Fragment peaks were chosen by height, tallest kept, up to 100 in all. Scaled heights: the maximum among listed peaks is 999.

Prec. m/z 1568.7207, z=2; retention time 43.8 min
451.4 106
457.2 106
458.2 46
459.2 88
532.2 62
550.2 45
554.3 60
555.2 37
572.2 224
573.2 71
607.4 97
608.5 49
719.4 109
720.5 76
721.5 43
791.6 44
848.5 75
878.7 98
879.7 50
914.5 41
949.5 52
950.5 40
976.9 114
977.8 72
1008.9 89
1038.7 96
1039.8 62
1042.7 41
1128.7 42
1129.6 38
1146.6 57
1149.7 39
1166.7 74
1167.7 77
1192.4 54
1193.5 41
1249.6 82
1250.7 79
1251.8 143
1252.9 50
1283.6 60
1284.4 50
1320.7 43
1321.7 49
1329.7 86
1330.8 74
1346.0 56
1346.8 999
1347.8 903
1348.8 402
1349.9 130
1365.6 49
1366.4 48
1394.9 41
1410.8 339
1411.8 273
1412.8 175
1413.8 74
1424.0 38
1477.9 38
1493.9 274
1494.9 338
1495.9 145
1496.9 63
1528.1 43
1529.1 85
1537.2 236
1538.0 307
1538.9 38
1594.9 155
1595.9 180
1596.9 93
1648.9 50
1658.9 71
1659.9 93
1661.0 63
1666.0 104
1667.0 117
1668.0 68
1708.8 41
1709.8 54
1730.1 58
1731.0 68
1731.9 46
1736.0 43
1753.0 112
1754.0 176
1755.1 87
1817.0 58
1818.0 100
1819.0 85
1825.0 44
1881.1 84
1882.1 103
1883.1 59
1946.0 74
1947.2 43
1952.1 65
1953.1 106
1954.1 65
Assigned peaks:
451.4 → y1 +K(itraq8)
607.4 → y2 +R
791.6 → y4 +AL
878.7 → y5 +S
1038.7 → y6 +C(cam)
1166.7 → y7 +Q
1410.8 → y9 +PM(ox)
1658.9 → y11 +TF
1817.0 → y13 +SA
1008.9 → y16 2+ +AGA
457.2 → b4
572.2 → b5 +D
719.4 → b6 +F
848.5 → b7 +E
949.5 → b8 +T
1192.4 → b11 +GDA
1249.6 → b12 +G
1320.7 → b13 +A
1149.7 → y7-NH3
554.3 → b5-H2O
1708.8 → b17-H2O
573.2 → b5 iso1
608.5 → y2 iso1
879.7 → y5 iso1
950.5 → b8 iso1
1039.8 → y6 iso1
1193.5 → b11 iso1
1250.7 → b12 iso1
1411.8 → y9 iso1
Top candidate: (ac)-ADDLDFETGDAGASATFPM(ox)QC(cam)SALRK(itraq8), secure
Molecular formula: C125[13C]7H206N35[15N]O48S2 | Monoisotopic mass: 3135.4432 Da | Explained intensity: 24% | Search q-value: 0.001 | From protein: Eukaryotic translation initiation factor 5A-1 (Eif5a, Q3T1J1) | Observed mass: 3135.427 Da

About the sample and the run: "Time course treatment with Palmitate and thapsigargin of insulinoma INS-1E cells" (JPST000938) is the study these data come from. Taxon: Rattus rattus. The sample: material: INS-1E insulinoma cells; strain: INS-1E. Enzyme used for proteolysis: trypsin. The mass spectrometer used was LTQ Orbitrap Velos, with CID as the fragmentation method. Fragment m/z values are accurate only to about 0.5.